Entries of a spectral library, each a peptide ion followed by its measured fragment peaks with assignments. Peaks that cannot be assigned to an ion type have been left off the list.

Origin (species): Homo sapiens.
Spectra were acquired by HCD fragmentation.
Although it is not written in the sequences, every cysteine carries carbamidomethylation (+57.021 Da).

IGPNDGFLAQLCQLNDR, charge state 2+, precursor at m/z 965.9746
143.118 <46>[a(2)]  171.112 <7>[b(2)]
175.119 <70>[y(1)]  212.102 <31>[PN internal]
269.123 <20>[GPN internal]  327.130 <38>[PND internal]
384.151 <37>[GPND internal]  404.186 <22>[y(3)]
433.207 <7>[DGFL internal]  497.234 <9>[b(5)]
517.272 <9>[y(4)]  536.244 <9>[b(6)-H2O]
537.227 <16>[b(6)-NH3]  805.361 <43>[y(6)]
918.446 <44>[y(7)]  1046.497 <55>[y(8)]
1117.537 <100>[y(9)]  1230.624 <79>[y(10)]
1377.691 <28>[y(11)]  1434.704 <48>[y(12)]
Conf.: 99%

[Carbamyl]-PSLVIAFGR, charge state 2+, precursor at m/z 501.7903
113.071 <43>[a(1)]  120.081 <33>[F immonium]
141.066 <29>[b(1)]  175.120 <11>[y(1)]
200.104 <6>[a(2)]  210.087 <63>[b(2)-H2O]
215.114 <10>[y(2)-NH3]  228.098 <64>[b(2)]
232.141 <7>[y(2)]  323.171 <53>[b(3)-H2O]
341.182 <37>[b(3)]  362.182 <8>[y(3)-NH3]
379.208 <8>[y(3)]  440.251 <11>[b(4)]
450.249 <39>[y(4)]  563.331 <100>[y(5)]
662.395 <73>[y(6)]  775.481 <11>[y(7)]
862.512 <22>[y(8)]
Conf.: 99%